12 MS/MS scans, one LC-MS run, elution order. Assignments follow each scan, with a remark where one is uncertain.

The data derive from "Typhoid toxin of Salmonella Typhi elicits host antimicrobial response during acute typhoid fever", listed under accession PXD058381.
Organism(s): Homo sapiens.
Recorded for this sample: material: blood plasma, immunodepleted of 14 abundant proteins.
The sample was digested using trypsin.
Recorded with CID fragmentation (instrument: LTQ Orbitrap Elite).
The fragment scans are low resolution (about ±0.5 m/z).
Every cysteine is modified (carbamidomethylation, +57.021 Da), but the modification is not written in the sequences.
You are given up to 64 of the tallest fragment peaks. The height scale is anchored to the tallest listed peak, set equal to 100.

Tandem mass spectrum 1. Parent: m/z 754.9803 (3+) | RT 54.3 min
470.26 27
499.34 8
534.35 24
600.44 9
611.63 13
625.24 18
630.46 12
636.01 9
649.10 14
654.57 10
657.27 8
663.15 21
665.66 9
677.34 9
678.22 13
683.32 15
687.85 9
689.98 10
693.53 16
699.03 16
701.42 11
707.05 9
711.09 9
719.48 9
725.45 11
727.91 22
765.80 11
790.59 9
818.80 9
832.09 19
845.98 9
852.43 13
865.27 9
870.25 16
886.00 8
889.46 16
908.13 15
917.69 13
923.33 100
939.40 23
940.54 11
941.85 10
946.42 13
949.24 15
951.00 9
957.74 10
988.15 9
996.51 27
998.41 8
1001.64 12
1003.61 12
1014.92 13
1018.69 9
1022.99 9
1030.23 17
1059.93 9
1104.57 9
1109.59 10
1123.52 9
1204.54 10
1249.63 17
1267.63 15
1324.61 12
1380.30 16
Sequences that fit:
  K(+27.99)EDSCQLGYSAGPCMGMTSR - 35%
  (+27.99)-KEDSCQLGYSAGPCMGMTSR - 25%
  KEDS(+27.99)CQLGYSAGPCMGMTSR - 20%
Too few site-determining ions to place the modification firmly.
Protein match: Protein AMBP (AMBP, P02760)
Precursor neutral mass: 2261.919 Da
Annotation for the leading candidate:
- 923.33: y17-H2O(2+) or y17-NH3(2+)
- 996.51: y9
- 470.26: b4-H2O or y8(2+)
- 534.35: y10(2+) or y5-NH3
- 939.40: y8
- 1249.63: b11-H2O
- 889.46: b7
- 1267.63: b11
- 946.42: b8
- 1324.61: b12
- 1001.64: b18(2+)
- 940.54: y8 isotope
- 1109.59: b9
- 687.85: y13(2+)
- 951.00: b17(2+)

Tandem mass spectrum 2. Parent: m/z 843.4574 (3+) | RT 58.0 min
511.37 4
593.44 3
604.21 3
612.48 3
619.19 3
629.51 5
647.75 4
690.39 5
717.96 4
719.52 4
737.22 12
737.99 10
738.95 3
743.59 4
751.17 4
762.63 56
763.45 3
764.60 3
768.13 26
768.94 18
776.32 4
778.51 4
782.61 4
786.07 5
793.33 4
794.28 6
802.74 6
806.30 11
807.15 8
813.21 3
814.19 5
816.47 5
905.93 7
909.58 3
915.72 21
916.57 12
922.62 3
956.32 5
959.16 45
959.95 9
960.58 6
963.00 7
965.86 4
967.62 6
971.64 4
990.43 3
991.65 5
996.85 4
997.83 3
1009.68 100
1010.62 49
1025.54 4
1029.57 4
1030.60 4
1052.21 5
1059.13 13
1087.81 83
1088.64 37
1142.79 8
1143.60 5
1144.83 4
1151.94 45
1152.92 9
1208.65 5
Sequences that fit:
  ILQGVTSWGLGCARPNKPGVYVR - 99%
PTMs: only the fixed ones
Mass error: +0.9 ppm
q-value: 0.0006
Protein match: Plasminogen (PLG, P00747)
Precursor neutral mass: 2527.350 Da
Annotation:
- 1009.68: y18(2+)
- 1087.81: y20(2+)
- 1151.94: y21(2+)
- 959.16: y17(2+)
- 768.13: y21(3+)
- 915.72: y16(2+)
- 1059.13: y19(2+)
- 737.22: y13(2+)
- 690.39: y6
- 511.37: b5
- 1029.57: y9
- 612.48: b6

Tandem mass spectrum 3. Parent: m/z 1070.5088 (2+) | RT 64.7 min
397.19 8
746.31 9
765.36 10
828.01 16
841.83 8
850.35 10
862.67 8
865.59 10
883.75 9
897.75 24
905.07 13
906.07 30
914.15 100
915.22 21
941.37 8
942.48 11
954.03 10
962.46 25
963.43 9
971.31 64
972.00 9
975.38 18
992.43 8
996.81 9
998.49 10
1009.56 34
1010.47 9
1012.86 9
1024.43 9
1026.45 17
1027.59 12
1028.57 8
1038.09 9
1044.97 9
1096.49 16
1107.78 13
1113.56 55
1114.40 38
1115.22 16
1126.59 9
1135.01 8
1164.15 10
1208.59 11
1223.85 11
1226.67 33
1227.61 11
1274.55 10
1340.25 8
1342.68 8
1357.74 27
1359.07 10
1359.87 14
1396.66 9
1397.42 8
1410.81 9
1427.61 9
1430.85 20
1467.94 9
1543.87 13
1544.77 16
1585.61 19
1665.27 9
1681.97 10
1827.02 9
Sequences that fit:
  AQNPGEWMLSCQNLNHLK - 99%
PTMs: only the fixed ones
Mass error: +1.9 ppm
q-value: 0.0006
Protein match: Ceruloplasmin (CP, P00450)
Precursor neutral mass: 2139.003 Da
Annotation:
- 914.15: y15(2+)
- 971.31: y16(2+)
- 1113.56: y9
- 1114.40: y9 isotope
- 1009.56: b9-H2O or y8-NH3
- 1226.67: y10
- 1357.74: y11
- 1026.45: y8
- 1096.49: b10-H2O or y9-NH3
- 1543.87: y12
- 1208.59: y10-H2O
- 1227.61: y10 isotope
- 1274.55: b11
- 865.59: y14(2+)
- 765.36: b7-H2O
- 1827.02: y15
- 397.19: y3
- 941.37: b16(2+)

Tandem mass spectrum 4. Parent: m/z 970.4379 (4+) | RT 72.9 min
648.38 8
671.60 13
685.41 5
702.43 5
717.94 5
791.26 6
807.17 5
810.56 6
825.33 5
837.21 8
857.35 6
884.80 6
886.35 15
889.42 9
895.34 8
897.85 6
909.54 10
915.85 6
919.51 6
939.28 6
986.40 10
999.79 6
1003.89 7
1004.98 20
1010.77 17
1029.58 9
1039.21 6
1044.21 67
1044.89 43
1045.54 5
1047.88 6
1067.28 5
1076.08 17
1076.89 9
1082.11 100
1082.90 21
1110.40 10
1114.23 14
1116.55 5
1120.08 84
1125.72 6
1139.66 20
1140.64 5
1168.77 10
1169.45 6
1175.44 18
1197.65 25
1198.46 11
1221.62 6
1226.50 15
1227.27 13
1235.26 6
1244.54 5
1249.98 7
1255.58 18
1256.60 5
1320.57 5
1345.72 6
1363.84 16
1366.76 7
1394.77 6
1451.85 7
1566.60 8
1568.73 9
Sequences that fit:
  LSSSFIITQNMFCAGYDTKQEDACQGDSGGPHVTR at M+1 - 85%
PTMs: only the fixed ones
Protein match: Coagulation factor X (F10, P00742)
Precursor neutral mass: 3877.722 Da (M+1 peak)
Annotation:
- 1082.11: y29(3+)
- 1044.21: y28(3+)
- 1197.65: y32(3+)
- 1139.66: y21(2+)
- 1175.44: y22(2+)
- 1010.77: y27(3+)
- 886.35: y24(3+)
- 671.60: y13(2+)
- 1168.77: y31(3+) or b32(3+)
- 1110.40: y11
- 1568.73: y15-NH3
- 1029.58: y19(2+)
- 648.38: y6-H2O or y18(3+)
- 857.35: y16(2+)
- 810.56: y8

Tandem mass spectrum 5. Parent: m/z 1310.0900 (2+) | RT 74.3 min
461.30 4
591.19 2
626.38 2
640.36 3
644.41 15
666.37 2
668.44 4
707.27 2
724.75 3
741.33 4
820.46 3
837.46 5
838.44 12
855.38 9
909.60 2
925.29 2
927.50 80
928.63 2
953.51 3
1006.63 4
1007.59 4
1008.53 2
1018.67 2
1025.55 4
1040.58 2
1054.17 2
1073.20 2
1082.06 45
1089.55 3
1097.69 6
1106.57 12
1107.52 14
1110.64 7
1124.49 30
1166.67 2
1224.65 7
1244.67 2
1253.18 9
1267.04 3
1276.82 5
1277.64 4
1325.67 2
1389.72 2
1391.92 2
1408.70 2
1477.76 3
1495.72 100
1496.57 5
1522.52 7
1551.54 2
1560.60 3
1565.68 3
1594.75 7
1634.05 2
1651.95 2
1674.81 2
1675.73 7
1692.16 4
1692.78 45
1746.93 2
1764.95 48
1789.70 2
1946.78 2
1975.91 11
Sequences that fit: unknown
Precursor neutral mass: 2618.165 Da

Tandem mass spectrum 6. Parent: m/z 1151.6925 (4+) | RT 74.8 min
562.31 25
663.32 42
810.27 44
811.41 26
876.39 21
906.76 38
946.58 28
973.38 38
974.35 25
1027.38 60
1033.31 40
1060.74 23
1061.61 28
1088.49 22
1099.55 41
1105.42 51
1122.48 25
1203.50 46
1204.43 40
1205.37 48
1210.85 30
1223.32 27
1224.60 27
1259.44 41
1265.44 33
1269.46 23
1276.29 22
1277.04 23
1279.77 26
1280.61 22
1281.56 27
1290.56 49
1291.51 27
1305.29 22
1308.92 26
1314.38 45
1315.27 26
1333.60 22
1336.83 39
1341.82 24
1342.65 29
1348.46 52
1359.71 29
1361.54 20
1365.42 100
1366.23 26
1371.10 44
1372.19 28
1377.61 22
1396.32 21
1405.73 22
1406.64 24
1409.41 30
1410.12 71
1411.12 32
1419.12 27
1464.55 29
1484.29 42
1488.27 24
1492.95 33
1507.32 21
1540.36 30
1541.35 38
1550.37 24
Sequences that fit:
  QSGSECICMSPEEDCSHHSEDLCVFDTDSN(+0.98)DYFTSPACK at M+1 - 90%
PTMs: deamidation on N30
Protein match: Complement component C6 (C6, P13671)
Precursor neutral mass: 4602.741 Da (M+1 peak)
Annotation:
- 1105.42: b28(3+)
- 1290.56: y11
- 1203.50: y10
- 1314.38: b33(3+)
- 810.27: y7
- 663.32: y6
- 1033.31: b26(3+)
- 1204.43: y10 isotope
- 973.38: y8
- 1265.44: b32(3+)
- 1210.85: b31(3+)
- 1359.71: b23-H2O(2+)
- 1291.51: y11 isotope
- 811.41: y7 isotope
- 562.31: y5
- 974.35: y8 isotope
- 1488.27: y25-H2O(2+)
- 1088.49: y9
- 1305.29: y22(2+)

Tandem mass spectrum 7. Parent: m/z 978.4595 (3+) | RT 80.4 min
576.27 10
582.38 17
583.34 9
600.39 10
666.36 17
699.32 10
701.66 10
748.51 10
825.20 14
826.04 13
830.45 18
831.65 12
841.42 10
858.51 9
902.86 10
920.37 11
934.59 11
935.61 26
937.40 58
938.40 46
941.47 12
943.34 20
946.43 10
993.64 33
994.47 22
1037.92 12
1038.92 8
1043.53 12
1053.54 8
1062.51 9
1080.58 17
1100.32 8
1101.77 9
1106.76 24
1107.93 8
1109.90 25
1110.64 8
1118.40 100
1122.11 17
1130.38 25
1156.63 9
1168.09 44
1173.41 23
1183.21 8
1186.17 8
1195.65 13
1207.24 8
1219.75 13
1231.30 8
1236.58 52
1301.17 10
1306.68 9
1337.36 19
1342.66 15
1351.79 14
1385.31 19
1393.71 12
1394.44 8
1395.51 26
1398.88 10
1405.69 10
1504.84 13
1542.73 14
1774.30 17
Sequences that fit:
  EGYLHVCSN(+0.98)GLCCYLLYERPTLSK - 90%
PTMs: deamidation on N9
Mass error: +0.3 ppm
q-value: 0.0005
Protein match: Biotinidase (BTD, P43251)
Precursor neutral mass: 2932.357 Da
Annotation:
- 1118.40: b10 or y18(2+)
- 937.40: y15(2+)
- 1236.58: y20(2+)
- 993.64: y8
- 935.61: y23(3+)
- 1106.76: y9
- 1385.31: b23-H2O(2+)
- 830.45: y7
- 582.38: b5-H2O
- 1542.73: y12
- 1219.75: y10
- 1043.53: b9-H2O or b17-H2O(2+)
- 1037.92: y17(2+)
- 699.32: b6
- 600.39: b5
- 701.66: y6
- 841.42: b7-H2O
- 946.43: b8
- 1107.93: y9 isotope
- 1186.17: b19-H2O(2+)

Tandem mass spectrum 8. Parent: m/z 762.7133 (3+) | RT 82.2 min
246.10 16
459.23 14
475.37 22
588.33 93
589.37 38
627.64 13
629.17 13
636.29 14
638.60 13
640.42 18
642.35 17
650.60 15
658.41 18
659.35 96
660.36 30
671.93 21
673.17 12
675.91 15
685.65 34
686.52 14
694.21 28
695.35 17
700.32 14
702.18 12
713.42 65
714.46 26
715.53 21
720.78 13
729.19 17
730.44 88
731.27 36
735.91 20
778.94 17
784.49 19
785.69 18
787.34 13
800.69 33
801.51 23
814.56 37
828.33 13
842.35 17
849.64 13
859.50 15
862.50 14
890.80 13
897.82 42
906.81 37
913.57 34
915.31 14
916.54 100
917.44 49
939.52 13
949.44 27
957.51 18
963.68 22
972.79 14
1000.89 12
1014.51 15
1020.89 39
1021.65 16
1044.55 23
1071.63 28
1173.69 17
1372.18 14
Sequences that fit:
  TKLEAAVAEAEQ(+0.98)QGEAALNDAR - 85%
  TKLEAAVAEAEQQ(+0.98)GEAALNDAR - 10%
Too few site-determining ions to place the modification firmly.
PTMs: deamidation on Q12
Mass error: +2.0 ppm
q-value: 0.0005
Precursor neutral mass: 2285.118 Da
Annotation for the leading candidate:
- 916.54: y9
- 659.35: y6
- 588.33: y5
- 730.44: y7
- 713.42: b7
- 917.44: y9 isotope
- 1020.89: b20(2+)
- 589.37: y5 isotope
- 906.81: b18(2+)
- 814.56: b16(2+)
- 731.27: y7 isotope
- 913.57: b9
- 685.65: b13(2+)
- 660.36: y6 isotope
- 1044.55: y10
- 475.37: y4
- 963.68: b19(2+) or y19-H2O(2+)
- 784.49: b8
- 1173.69: y11
- 642.35: y6-NH3
- 729.19: y21(3+)
- 246.10: y2
- 859.50: y8
- 972.79: y19(2+)
- 787.34: y15(2+)

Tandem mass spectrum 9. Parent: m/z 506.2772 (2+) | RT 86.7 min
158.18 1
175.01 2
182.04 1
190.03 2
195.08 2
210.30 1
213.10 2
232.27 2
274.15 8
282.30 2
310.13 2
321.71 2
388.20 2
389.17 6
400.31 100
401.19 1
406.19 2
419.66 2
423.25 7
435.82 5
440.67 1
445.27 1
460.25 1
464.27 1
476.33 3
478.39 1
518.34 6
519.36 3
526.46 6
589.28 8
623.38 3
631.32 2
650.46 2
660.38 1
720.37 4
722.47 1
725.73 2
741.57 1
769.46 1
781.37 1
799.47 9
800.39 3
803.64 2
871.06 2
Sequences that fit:
  (+27.99)-LAPLAEDVR - 85%
PTMs: formylation on the N-terminus
Mass error: +0.2 ppm
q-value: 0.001
Protein match: Apolipoprotein A-IV (APOA4, P06727)
Precursor neutral mass: 1010.540 Da
Annotation:
- 400.31: y7(2+)
- 799.47: y7
- 274.15: y2
- 589.28: y5
- 423.25: b4
- 389.17: y3
- 518.34: y4
- 435.82: y8(2+)
- 720.37: b7-H2O
- 519.36: y4 isotope
- 623.38: b6
- 476.33: b5-H2O
- 800.39: y7 isotope
- 195.08: b2-H2O

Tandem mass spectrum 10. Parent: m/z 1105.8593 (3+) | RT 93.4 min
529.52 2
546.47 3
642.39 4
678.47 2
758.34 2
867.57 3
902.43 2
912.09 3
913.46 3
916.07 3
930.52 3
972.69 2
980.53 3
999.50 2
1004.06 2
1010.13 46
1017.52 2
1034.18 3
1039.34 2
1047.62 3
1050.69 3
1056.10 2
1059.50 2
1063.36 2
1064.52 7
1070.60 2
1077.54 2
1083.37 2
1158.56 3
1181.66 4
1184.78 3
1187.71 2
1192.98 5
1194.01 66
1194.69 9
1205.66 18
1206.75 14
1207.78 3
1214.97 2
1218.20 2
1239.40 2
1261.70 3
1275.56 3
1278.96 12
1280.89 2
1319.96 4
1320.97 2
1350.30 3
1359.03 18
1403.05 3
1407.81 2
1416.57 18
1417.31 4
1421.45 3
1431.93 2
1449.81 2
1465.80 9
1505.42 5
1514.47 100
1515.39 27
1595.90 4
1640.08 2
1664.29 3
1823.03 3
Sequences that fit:
  CQPVDCGIPESIEN(-17.03)GKVEDPESTLFGSVIR - 75%
Precursor neutral mass: 3314.556 Da
Annotation:
- 1514.47: y28(2+)
- 1194.01: y22(2+)
- 1010.13: y28(3+)
- 1205.66: y11
- 1359.03: y25(2+)
- 1416.57: y26(2+)
- 1206.75: y11 isotope
- 1278.96: y24(2+)
- 1465.80: y27(2+)
- 867.57: y16(2+)
- 930.52: b8
- 916.07: y17(2+)
- 980.53: y18(2+)
- 1187.71: y11-H2O
- 1449.81: y13
- 678.47: y6

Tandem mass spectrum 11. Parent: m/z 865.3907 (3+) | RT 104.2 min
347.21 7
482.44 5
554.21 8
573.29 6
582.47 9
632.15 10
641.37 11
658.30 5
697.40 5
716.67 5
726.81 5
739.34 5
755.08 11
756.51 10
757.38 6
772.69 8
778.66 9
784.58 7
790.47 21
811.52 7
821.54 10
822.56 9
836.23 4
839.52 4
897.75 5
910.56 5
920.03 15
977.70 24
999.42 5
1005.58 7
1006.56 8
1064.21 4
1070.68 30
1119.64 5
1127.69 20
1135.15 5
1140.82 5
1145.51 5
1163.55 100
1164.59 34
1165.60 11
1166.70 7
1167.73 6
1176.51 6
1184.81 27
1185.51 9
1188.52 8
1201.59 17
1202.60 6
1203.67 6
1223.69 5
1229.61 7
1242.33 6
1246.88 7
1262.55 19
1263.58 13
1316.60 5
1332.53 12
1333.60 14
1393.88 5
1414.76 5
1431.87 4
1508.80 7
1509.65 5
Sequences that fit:
  LLNNWDVCADMVGTFTDTED(-18.01)PAK - 25%
  LLNNWDVCADMVGTFTD(-18.01)TEDPAK - 25%
  LLNNWDVCADMVGTFTDT(-18.01)EDPAK - 15%
  LLNNWDVCADMVGTFT(-18.01)DTEDPAK - 10%
Too few site-determining ions to place the modification firmly.
Precursor neutral mass: 2593.150 Da
Annotation for the leading candidate:
- 1163.55: y11
- 1164.59: y11 isotope
- 1070.68: y19(2+)
- 1184.81: y21(2+)
- 977.70: y18(2+)
- 790.47: y15(2+)
- 1127.69: y20(2+)
- 1262.55: y12
- 1201.59: b10
- 920.03: y17(2+)
- 1263.58: y12 isotope
- 1332.53: b11
- 641.37: b5
- 755.08: y14(2+)
- 632.15: y12(2+)
- 756.51: b6
- 582.47: y11(2+)
- 1005.58: y9
- 1508.80: y14
- 1202.60: b10 isotope
- 573.29: y11-H2O(2+)
- 910.56: b16-H2O(2+)
- 1509.65: y14 isotope
- 697.40: y13(2+)
- 1145.51: y11-H2O

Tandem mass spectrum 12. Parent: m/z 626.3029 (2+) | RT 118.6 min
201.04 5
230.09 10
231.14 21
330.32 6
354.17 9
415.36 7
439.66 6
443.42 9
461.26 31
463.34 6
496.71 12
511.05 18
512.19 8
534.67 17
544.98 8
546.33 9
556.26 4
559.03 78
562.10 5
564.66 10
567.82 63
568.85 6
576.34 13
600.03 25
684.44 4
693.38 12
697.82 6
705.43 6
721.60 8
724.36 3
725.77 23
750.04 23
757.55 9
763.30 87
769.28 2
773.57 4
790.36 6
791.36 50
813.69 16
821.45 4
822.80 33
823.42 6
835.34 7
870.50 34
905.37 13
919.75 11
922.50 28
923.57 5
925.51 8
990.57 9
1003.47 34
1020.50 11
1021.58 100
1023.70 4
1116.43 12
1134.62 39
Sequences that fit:
  DLDSQTMMVLV - 99%
PTMs: none
Mass error: +2.1 ppm
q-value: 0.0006
Protein match: Alpha-1-antichymotrypsin (SERPINA3, P01011)
Precursor neutral mass: 1250.591 Da
Annotation:
- 1021.58: b9
- 559.03: b5
- 791.36: b7
- 1134.62: b10
- 1003.47: b9-H2O
- 461.26: y4
- 922.50: b8
- 231.14: y2
- 905.37: b8-NH3
- 693.38: y6
- 1116.43: b10-H2O
- 443.42: y4-H2O
- 330.32: y3
- 923.57: b8 isotope
- 201.04: a2
- 1023.70: y9
- 821.45: y7